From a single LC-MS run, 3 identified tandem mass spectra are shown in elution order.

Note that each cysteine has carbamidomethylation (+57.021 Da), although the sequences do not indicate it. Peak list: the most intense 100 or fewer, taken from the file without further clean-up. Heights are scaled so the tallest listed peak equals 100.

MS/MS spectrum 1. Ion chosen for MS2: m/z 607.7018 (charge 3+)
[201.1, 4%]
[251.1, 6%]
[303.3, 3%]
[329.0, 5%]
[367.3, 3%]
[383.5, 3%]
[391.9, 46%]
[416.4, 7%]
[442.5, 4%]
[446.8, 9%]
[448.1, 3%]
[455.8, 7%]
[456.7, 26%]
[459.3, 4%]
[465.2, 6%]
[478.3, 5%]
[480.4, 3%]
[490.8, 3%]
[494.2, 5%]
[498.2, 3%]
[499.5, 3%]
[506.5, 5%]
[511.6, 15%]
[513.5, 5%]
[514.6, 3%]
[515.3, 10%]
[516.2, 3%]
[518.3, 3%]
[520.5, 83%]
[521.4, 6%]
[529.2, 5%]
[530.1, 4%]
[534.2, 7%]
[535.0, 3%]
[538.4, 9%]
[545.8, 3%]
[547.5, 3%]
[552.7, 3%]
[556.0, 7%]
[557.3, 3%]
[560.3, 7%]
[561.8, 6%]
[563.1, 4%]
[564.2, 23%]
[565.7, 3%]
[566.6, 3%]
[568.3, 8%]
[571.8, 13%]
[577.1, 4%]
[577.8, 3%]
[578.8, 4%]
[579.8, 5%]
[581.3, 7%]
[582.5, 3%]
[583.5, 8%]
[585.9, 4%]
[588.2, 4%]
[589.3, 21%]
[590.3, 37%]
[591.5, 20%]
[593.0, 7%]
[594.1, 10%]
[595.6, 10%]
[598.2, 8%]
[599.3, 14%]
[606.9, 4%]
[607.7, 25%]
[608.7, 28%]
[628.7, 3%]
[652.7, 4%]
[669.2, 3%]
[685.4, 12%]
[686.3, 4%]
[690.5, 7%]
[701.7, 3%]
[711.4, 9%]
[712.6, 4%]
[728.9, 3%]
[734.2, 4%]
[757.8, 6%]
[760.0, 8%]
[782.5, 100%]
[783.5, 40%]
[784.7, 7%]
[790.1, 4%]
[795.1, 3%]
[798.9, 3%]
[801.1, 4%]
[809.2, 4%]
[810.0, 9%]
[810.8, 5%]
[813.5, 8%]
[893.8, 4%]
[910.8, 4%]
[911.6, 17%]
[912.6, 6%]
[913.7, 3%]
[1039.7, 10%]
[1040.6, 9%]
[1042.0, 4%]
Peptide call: LLKGVAEAEQPGLVIVGK
Confidence in the match: 99%
Theoretical neutral mass: 1820.0771 Da
Bond coverage: 5 of 17
Peak labels: 303.3 -> y3 | 391.9 -> b8++ or y8++ | 456.7 -> b9++ | 515.3 -> y5 | 516.2 -> y5 13C | 520.5 -> y10++ or b10++ | 685.4 -> y7 | 686.3 -> y7 13C | 711.4 -> b7 | 712.6 -> b7 13C | 760.0 -> b15++ | 782.5 -> y8 or b8 | 911.6 -> b9 | 912.6 -> b9 13C | 1039.7 -> y10 or b10

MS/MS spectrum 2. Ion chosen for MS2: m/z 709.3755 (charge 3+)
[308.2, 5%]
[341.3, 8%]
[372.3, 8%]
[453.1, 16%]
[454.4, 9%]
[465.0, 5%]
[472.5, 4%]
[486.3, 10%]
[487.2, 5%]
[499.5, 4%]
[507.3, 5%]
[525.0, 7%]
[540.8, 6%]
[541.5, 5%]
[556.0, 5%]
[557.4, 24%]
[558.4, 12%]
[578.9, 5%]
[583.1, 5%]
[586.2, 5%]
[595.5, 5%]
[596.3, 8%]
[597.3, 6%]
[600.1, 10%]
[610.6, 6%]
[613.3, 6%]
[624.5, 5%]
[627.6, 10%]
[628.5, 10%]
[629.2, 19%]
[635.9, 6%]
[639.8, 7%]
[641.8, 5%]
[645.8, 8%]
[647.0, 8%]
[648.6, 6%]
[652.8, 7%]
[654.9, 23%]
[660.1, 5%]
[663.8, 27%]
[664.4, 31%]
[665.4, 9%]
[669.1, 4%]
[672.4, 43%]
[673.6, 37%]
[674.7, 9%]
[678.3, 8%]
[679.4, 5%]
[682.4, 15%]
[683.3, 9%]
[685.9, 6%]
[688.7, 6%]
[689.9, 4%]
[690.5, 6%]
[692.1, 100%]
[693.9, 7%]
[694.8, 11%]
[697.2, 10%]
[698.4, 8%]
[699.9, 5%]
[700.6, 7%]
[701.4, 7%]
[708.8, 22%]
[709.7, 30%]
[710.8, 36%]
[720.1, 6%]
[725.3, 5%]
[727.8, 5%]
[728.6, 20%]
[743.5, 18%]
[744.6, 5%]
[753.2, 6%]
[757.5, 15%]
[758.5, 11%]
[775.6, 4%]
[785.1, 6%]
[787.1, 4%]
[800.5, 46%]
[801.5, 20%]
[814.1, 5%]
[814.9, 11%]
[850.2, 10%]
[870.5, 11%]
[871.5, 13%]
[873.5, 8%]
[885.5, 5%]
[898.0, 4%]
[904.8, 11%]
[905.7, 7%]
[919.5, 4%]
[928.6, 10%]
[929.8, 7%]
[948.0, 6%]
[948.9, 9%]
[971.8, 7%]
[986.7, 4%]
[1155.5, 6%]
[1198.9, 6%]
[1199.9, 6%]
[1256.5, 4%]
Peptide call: LVQLSSELTGGLGAGADPEVGR
Confidence in the match: 99%
Theoretical neutral mass: 2125.1015 Da
Bond coverage: 13 of 21
Peak labels: 341.3 -> b3 | 454.4 -> b4 | 541.5 -> b5 | 557.4 -> y5 | 600.1 -> b12++ | 628.5 -> b6 | 629.2 -> y14++ | 672.4 -> y6 | 743.5 -> y7 | 744.6 -> y7 13C | 757.5 -> b7 | 800.5 -> y8 | 801.5 -> y8 13C | 870.5 -> b8 | 871.5 -> y9 | 928.6 -> y10 | 929.8 -> y10 13C | 971.8 -> b9

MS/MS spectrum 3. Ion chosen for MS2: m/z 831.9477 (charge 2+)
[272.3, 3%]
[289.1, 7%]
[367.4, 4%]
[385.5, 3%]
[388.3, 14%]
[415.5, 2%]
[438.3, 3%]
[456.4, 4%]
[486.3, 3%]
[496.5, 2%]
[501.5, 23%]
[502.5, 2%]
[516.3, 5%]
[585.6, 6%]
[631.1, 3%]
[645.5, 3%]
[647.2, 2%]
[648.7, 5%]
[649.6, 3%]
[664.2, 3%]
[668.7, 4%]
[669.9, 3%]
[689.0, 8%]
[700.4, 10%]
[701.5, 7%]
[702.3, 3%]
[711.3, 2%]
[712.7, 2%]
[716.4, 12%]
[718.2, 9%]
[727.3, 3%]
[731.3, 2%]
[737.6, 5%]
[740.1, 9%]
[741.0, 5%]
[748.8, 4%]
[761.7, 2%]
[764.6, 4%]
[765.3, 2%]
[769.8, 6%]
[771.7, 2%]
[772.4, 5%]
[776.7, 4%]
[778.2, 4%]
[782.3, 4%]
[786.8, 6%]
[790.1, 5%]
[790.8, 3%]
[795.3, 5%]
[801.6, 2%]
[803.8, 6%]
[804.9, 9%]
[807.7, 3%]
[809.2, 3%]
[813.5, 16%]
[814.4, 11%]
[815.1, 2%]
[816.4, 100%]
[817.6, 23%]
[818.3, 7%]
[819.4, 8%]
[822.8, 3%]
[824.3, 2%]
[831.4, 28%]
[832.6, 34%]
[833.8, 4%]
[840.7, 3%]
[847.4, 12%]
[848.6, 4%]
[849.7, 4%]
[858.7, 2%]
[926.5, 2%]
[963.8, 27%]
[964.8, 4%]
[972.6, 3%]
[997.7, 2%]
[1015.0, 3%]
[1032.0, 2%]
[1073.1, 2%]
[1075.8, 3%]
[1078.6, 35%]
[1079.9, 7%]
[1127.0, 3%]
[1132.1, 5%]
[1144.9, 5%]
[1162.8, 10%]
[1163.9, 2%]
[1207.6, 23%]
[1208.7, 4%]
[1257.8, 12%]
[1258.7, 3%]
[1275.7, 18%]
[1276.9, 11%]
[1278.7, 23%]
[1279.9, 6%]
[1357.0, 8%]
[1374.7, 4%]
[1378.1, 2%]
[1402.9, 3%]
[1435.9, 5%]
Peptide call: AITVAEDFPAFIVNR
Confidence in the match: 99%
Theoretical neutral mass: 1661.8777 Da
Bond coverage: 9 of 14
Peak labels: 272.3 -> y2-NH3 | 289.1 -> y2 | 367.4 -> b4-H2O | 388.3 -> y3 | 438.3 -> b5-H2O | 456.4 -> b5 | 501.5 -> y4 | 502.5 -> y4 13C | 700.4 -> b7 | 740.1 -> y13++ | 816.4 -> y7 | 817.6 -> y7 13C | 847.4 -> b8 | 848.6 -> b8 13C | 926.5 -> b9-H2O | 963.8 -> y8 | 964.8 -> y8 13C | 1078.6 -> y9 | 1162.8 -> b11 | 1163.9 -> b11 13C | 1207.6 -> y10 | 1208.7 -> y10 13C | 1257.8 -> b12-H2O | 1258.7 -> b12-H2O 13C | 1275.7 -> b12 | 1278.7 -> y11 | 1374.7 -> b13

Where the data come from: The sample was digested using trypsin. Mass spectrometer: LTQ Orbitrap Elite. Expect fragment mass errors of up to 0.5 m/z.